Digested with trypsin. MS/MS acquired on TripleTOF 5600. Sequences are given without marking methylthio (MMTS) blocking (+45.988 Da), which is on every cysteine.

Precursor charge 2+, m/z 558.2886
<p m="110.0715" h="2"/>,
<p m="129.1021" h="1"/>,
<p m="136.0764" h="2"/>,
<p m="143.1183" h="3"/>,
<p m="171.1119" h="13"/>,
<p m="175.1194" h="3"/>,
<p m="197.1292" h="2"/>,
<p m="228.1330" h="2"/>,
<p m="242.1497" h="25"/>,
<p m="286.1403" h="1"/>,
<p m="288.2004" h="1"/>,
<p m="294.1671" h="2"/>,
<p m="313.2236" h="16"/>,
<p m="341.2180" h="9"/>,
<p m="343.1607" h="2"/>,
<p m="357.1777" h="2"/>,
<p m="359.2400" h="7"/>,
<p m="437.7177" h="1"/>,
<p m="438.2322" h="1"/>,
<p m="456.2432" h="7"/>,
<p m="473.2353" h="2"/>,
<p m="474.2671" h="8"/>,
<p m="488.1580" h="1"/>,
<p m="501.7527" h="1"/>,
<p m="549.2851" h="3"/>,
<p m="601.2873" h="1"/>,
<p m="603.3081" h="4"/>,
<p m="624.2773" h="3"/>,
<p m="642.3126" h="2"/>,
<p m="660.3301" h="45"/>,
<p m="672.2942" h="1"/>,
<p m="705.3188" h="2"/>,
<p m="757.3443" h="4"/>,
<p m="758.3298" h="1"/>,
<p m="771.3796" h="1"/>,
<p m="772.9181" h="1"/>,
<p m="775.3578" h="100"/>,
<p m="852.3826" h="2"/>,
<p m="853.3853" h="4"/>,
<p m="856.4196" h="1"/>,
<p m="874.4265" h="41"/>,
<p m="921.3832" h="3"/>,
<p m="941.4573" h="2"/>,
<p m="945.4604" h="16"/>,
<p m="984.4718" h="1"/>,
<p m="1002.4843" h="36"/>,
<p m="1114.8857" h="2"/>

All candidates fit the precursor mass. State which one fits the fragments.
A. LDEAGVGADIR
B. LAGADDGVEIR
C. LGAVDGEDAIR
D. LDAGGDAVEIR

LGAVDGEDAIR, choice C.

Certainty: very strong, 99%
Fragment assignments:
175.1194  y1 +R
288.2004  y2 +I
359.2400  y3 +A
474.2671  y4 +D
603.3081  y5 +E
660.3301  y6 +G
775.3578  y7 +D
874.4265  y8 +V
437.7177  y8(2+)
945.4604  y9 +A
473.2353  y9(2+)
1002.4843  y10 +G
171.1119  b2 +LG
242.1497  b3 +A
341.2180  b4 +V
456.2432  b5 +D
642.3126  b7 +GE
757.3443  b8 +D
941.4573  b10 +AI
758.3298  y7-17
856.4196  y8-18
984.4718  y10-18
438.2322  b5-18
143.1183  a2
313.2236  a4
549.2851  precursor-18(2+)
228.1330  int. GAV
286.1403  int. AVD
343.1607  int. GAVD